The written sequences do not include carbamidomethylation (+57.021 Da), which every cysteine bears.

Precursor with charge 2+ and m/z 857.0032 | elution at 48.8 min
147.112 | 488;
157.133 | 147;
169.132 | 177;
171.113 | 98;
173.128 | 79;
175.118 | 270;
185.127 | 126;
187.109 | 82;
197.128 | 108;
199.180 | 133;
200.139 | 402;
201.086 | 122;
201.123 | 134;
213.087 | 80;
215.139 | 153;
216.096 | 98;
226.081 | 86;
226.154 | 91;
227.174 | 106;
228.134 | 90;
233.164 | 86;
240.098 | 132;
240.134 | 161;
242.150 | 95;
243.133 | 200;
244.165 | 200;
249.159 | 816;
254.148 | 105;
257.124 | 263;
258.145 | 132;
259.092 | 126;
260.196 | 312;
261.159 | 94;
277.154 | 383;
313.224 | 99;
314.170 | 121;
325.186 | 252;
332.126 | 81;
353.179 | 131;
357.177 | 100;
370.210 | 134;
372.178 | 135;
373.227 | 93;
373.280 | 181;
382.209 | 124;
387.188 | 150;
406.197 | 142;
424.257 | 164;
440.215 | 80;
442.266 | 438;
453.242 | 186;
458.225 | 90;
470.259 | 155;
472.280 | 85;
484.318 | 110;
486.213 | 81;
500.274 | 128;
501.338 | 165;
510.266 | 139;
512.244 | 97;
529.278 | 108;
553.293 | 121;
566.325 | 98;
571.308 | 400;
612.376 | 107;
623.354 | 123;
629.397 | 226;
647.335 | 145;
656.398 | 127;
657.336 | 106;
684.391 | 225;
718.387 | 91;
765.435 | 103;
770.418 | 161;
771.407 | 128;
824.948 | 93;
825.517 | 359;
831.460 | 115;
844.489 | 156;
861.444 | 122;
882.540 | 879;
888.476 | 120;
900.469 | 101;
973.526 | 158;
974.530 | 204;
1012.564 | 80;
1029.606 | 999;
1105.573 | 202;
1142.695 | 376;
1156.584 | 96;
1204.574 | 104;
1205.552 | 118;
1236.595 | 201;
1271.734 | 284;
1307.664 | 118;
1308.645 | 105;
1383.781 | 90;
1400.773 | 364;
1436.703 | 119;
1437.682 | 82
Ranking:
- IAKEEIFGPVQQIIK	75%
- IAKEEIFGPVQQLIK	20%
Leucine and isoleucine cannot be told apart here.
Marked peaks for the first candidate: 147.112 [y1], 157.133 [a2], 185.127 [b2], 254.148 [internal GPV], 260.196 [y2], 313.224 [b3], 325.186 [internal PVQ], 370.210 [internal QQI], 372.178 [internal EEI], 373.280 [y3], 382.209 [internal GPVQ], 387.188 [internal KEE], 424.257 [b4-H2O], 442.266 [b4], 453.242 [internal PVQQ], 458.225 [internal AKEE], 500.274 [internal KEEI], 501.338 [y4], 553.293 [b5-H2O], 566.325 [internal PVQQI], 571.308 [b5], 612.376 [y5-NH3], 629.397 [y5], 656.398 [a6], 684.391 [b6], 825.517 [y7], 831.460 [b7], 882.540 [y8], 888.476 [b8], 1029.606 [y9], 1142.695 [y10], 1271.734 [y11], 1400.773 [y12]

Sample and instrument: Metaproteomic survey of the coral holobiont in nine reef-building coral species sampled as apparently healthy colonies or colonies with Stony Coral Tissue Loss Disease (SCTLD), to find molecular traits of disease progression shared across species. The runs here cover six species. Sample details: organism: Dichocoenia stokesii; material: coral nubbin (tissue with skeleton). The protein sample was treated with trypsin for digestion. The spectra were recorded on Orbitrap Fusion Lumos.